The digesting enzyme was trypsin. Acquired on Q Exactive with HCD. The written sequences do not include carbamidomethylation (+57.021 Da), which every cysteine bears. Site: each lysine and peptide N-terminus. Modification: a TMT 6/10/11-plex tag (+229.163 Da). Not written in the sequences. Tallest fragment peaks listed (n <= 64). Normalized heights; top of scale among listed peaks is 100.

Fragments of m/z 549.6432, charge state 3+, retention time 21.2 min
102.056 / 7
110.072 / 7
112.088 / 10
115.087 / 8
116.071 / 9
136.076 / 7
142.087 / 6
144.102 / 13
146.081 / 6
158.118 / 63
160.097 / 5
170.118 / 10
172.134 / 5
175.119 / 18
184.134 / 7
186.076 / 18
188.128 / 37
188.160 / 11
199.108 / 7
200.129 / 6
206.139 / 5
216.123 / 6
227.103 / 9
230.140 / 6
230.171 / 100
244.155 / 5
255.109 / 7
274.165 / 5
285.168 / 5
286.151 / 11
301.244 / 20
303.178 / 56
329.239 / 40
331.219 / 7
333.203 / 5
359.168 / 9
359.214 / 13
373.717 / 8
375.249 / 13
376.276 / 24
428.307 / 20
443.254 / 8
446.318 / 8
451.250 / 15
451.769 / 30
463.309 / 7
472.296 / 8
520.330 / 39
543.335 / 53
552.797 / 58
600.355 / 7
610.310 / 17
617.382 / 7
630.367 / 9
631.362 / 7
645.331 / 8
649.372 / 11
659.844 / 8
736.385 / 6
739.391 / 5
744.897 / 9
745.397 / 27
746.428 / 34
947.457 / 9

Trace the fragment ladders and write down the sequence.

The neutral mass calculated from the precursor m/z 549.6432 and charge 3+ is 1645.908 Da.

y ladder as read from the C-terminus, with water plus a proton (19.018) as the base:
y1 376.276: +357.258 = K(+229.16)
y2 463.309: +87.033 = S
y3 520.330: +57.021 = G
y4 649.372: +129.042 = E
y5 746.428: +97.056 = P
What remains between the final y ion and the whole peptide (MH+)? 900.49 = residues left unassigned

Beginning at a proton (1.007), read the b ions from the N-terminus:
b1 329.239: +328.232 = V with the terminal +229.16
b2 428.307: +99.068 = V
b3 543.335: +115.028 = D
b4 630.367: +87.032 = S
b5 745.397: +115.030 = D

Given the precursor mass, the b ion at 745.397 and the y ion at 746.428 break bonds that are 156.10 apart: R

The matching peptide is VVDSDRPEGSK; 1645.904 Da is its calculated mass.

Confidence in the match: firm, 99%
Assignments:
immonium E	102.06
immonium R-17	112.09
internal PE-28	199.11
internal PE	227.10
intact tag	230.17
a_1	301.24
b_1	329.24
internal SDR	359.17
y_5(2+)	373.72
y_1	376.28
b_2	428.31
y_6-17(2+)	443.25
b_6(2+)	451.25
y_6(2+)	451.77
y_2	463.31
y_3	520.33
b_3	543.34
y_8(2+)	552.80
y_9(2+)	610.31
b_4	630.37
y_4-18	631.36
y_4	649.37
y_10(2+)	659.84
b_5	745.40
y_5	746.43